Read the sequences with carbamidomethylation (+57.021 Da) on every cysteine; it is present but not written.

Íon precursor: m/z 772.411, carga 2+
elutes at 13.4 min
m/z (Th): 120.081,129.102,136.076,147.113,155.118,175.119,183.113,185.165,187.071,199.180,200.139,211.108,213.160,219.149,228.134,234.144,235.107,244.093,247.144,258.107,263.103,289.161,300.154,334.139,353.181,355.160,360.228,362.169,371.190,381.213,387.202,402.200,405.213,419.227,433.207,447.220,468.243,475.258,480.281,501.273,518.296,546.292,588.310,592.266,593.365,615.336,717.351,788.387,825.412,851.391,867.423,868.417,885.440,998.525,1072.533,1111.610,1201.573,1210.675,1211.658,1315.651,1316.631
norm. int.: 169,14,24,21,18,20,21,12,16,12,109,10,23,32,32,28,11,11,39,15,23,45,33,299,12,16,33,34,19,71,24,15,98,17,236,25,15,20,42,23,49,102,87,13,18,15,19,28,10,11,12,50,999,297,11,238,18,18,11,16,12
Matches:
* ADFVIIPAEGIENR	99%
Molecular formula: C69H110N18O22
Share of listed intensity explained: 82%
Cleavages seen: 10 of 13
Precursor neutral mass: 1542.807 Da
Residues whose order the peaks leave open: A1-D2, G10-E12
Peak annotations: 175.119: y1, 289.161: y2, 588.310: y5, 717.351: y6, 788.387: y7, 885.440: y8, 998.525: y9, 1111.610: y10, 1210.675: y11, 187.071: b2, 334.139: b3, 433.207: b4, 546.292: b5, 867.423: y8-H2O, 868.417: y8-NH3, 405.213: a4, 518.296: a5, 185.165: int. VI-CO, 213.160: int. VI, 219.149: int. FV-CO, 235.107: int. DF-CO, 244.093: int. EN, 247.144: int. FV, 258.107: int. AEG, 263.103: int. DF, 300.154: int. EGI, 355.160: int. PAEG, 360.228: int. FVI, 362.169: int. DFV, 371.190: int. AEGI, 468.243: int. PAEGI, 120.081: immonium F

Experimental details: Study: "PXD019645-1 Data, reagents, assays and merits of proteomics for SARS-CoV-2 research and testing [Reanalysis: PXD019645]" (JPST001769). Protein digestion was performed with trypsin. Spectra from Orbitrap Fusion Lumos.